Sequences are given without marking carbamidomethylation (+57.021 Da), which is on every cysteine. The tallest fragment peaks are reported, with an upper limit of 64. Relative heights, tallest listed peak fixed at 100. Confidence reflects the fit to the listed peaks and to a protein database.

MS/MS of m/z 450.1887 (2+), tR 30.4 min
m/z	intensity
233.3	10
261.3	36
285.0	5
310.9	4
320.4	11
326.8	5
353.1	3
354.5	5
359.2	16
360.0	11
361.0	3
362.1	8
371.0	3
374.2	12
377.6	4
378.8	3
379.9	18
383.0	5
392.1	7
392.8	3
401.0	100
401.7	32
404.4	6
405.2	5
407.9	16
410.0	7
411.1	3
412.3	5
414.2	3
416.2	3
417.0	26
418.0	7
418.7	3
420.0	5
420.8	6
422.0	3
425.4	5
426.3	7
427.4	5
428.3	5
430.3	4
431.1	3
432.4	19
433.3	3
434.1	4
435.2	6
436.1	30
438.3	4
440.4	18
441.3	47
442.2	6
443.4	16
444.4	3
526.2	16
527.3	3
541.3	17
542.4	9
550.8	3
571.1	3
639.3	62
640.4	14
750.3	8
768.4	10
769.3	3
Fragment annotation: y3 = 359.2, y4 = 526.2, y5 = 639.3, y5^2+ = 320.4, y6 = 768.4, b2 = 261.3, b3 = 374.2, y5-98 = 541.3, y6-18 = 750.3, b4-98 = 443.4, prec-98^2+ = 401.0, prec-18^2+ = 441.3, b4-98 isotope = 444.4, y4 isotope = 527.3, y5 isotope = 640.4, y6 isotope = 769.3
Ranked matches: {"MELS[Phospho]PSR": "55%", "MELSPS[Phospho]R": "35%"}
Species: Mus musculus

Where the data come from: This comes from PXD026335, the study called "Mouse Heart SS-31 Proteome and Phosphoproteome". Source species: Mus musculus. Conditions of this sample: material: heart; extract: phosphopeptide enrichment (Fe-IMAC); method: LTQ Orbitrap Velos, CID ion trap MS/MS. Cleavage enzyme: trypsin. The technique used to fragment the peptides was CID. Fragment tolerance: 0.5 m/z.